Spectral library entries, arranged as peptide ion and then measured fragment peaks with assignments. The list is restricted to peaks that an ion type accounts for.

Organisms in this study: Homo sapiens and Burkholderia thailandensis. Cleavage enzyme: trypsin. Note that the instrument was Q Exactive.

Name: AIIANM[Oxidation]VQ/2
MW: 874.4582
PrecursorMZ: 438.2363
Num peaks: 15
130.050 35 y1-NH3
147.077 55 y1
157.134 100 a2
185.129 45 b2
246.146 7 y2
247.111 5 internal M[Oxidation]V
262.086 22 internal NM[Oxidation]
298.212 8 b3
299.172 13 internal IAN
333.123 22 internal ANM[Oxidation]
361.154 8 internal NM[Oxidation]V
393.180 5 y3
432.192 9 internal ANM[Oxidation]V
446.207 21 internal IANM[Oxidation]
483.292 7 b5
P(correct): 0.99